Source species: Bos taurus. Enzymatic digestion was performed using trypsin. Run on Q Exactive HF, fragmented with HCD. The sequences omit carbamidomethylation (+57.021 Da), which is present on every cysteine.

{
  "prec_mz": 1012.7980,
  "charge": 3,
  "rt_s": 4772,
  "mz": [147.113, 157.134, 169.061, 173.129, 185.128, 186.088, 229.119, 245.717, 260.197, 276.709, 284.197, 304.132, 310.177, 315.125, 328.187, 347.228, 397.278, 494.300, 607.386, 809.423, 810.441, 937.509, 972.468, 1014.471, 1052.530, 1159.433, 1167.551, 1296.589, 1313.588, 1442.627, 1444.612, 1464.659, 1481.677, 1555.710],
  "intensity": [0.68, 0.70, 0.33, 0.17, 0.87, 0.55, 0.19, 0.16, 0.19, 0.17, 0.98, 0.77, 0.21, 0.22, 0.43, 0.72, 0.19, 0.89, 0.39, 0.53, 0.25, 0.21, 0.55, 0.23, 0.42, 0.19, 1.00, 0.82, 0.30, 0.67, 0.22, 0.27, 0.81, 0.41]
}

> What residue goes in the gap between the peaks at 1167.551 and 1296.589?
The match is glutamate (E): gap 129.038, residue mass 129.043.

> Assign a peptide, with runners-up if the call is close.
ALVLDCHYPEDEIGQEDDQSDIFSIK (almost certain, 99%)

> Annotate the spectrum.
147.11 y1, 157.13 a2, 185.13 b2, 186.09 int(GQ), 229.12 int(LD), 260.20 y2, 284.20 b3, 328.19 int(VLD), 347.23 y3, 397.28 b4, 494.30 y4, 607.39 y5, 937.51 y8, 972.47 b8, 1052.53 y9, 1167.55 y10, 1296.59 y11, 1313.59 b11, 1442.63 b12, 1464.66 y13-NH3, 1481.68 y13, 1555.71 b13

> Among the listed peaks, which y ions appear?
y1, y2, y3, y4, y5, y8, y9, y10, y11 and y13.

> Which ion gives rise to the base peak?
m/z 1167.551 = y10; the last 10 residues (DDQSDIFSIK), charge 1+.